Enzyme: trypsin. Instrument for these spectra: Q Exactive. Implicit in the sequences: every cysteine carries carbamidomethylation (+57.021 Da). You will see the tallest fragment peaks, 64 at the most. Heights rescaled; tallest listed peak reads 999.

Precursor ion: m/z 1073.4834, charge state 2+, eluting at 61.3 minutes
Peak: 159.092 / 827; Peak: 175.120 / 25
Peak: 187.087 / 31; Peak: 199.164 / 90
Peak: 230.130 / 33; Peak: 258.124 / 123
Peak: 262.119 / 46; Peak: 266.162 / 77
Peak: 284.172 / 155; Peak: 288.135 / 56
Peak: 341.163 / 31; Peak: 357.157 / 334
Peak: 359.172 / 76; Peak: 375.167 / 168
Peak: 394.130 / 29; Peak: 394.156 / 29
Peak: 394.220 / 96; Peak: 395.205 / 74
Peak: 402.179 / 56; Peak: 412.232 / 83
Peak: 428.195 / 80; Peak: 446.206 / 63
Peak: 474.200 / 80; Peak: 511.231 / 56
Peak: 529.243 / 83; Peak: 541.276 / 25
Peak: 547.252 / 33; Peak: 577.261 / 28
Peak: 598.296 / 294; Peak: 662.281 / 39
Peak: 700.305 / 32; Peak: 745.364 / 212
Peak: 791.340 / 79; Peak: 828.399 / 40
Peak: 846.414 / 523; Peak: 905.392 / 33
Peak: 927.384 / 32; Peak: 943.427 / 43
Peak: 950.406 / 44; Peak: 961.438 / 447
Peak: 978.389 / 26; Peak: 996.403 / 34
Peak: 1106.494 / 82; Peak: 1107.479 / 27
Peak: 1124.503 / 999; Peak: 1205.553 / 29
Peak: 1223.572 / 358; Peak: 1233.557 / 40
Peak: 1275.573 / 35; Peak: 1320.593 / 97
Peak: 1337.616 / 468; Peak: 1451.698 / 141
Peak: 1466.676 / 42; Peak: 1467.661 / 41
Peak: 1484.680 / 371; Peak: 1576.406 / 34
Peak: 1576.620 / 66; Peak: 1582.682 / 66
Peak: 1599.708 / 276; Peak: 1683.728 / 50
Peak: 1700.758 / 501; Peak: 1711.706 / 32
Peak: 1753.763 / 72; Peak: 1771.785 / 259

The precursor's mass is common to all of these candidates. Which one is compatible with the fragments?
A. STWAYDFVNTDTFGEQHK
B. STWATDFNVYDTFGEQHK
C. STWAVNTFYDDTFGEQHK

It is B, STWATDFNVYDTFGEQHK. The number of matched b and y ions is 12 for A, 18 for B and 11 for C.

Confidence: 99%
Ions assigned:
y2 284.17
y3 412.23
y4 541.28
y5 598.30
y6 745.36
y7 846.41
y8 961.44
y9 1124.50
y10 1223.57
y11 1337.62
y12 1484.68
y13 1599.71
y14 1700.76
y15 1771.79
b3 375.17
b4 446.21
b5 547.25
b6 662.28
y2-H2O 266.16
y3-H2O 394.22
y3-NH3 395.21
y7-H2O 828.40
y8-H2O 943.43
y9-H2O 1106.49
y9-NH3 1107.48
y10-H2O 1205.55
y11-NH3 1320.59
y12-H2O 1466.68
y12-NH3 1467.66
y13-NH3 1582.68
y14-NH3 1683.73
b3-H2O 357.16
b4-H2O 428.20
b5-H2O 529.24
b7-H2O 791.34
internal WA-CO 230.13
internal WA 258.12
internal FN 262.12
internal TW 288.14
internal TWA-H2O 341.16
internal TWA 359.17
internal WATD 474.20
immonium W 159.09